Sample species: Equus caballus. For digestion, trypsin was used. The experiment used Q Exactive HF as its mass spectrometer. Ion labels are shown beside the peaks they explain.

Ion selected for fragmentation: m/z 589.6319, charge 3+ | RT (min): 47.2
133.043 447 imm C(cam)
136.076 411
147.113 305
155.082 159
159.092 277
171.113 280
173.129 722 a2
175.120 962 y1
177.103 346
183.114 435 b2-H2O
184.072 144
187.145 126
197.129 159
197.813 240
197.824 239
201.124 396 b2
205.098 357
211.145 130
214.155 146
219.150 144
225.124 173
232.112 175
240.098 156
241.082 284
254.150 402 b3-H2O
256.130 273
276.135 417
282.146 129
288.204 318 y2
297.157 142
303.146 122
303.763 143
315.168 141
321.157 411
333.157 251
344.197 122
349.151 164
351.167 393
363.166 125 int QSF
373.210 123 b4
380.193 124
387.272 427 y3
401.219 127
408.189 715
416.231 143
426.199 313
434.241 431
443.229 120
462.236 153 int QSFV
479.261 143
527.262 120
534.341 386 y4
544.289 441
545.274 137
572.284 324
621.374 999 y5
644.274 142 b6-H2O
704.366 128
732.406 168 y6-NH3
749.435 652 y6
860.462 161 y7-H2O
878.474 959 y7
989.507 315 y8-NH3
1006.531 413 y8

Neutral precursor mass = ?
The expression (m/z − 1.00728) × 3 evaluates to 1765.874 Da.

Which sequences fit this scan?
VTATEC[Carbamidomethyl]VQEQSFVIR (prob. 0.99)

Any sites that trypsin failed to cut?
No.